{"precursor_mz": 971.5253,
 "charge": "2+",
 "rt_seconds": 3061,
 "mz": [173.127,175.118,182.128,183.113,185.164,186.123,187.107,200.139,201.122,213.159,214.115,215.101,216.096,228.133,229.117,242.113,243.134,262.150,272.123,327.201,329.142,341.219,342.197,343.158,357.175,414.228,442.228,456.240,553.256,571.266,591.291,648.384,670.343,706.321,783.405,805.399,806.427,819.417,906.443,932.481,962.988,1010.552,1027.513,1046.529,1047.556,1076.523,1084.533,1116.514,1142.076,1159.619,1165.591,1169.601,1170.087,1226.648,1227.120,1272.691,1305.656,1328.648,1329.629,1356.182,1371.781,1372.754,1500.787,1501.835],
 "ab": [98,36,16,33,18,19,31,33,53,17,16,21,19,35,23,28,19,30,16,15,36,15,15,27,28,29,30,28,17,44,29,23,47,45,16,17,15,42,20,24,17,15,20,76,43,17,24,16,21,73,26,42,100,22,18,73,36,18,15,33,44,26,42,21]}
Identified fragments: 187.107 (a2+) | 214.115 (VGG internal) | 215.101 (b2+) | 228.133 (GGL internal) | 272.123 (b3+) | 327.201 (VGGL internal) | 329.142 (b4+) | 341.219 (LIN internal) | 342.197 (LEV internal) | 357.175 (GGLE internal) | 442.228 (b5+) | 456.240 (NLLD internal) | 553.256 (b6-H2O+) | 571.266 (b6+) | 591.291 (y5+) | 670.343 (b7+) | 706.321 (y6+) | 783.405 (b8+) | 819.417 (y7+) | 932.481 (y8+) | 962.988 (precursor-NH3++) | 1010.552 (b10+) | 1046.529 (y9+) | 1159.619 (y10+) | 1272.691 (y11+) | 1371.781 (y12+) | 1500.787 (y13+)
Suggested sequence: DVGGLEVLINLLDTDEVK - 0.99
Formula: C85H144N20O31
Mass error: +2.8 ppm
Intensity explained: 45%
Cleavages seen: 12 of 17
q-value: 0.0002
Precursor neutral mass: 1941.036 Da
Stretches of unproven order: D1-V2, T14-K18

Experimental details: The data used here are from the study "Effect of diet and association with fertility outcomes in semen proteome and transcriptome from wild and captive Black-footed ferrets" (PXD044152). The biological material was derived from Mustela nigripes. Recorded for this sample: material: semen (pooled by diet group); method: C18 nanoLC 60 min, Orbitrap Exploris 480, data-dependent acquisition. Enzymatic digestion was performed using trypsin.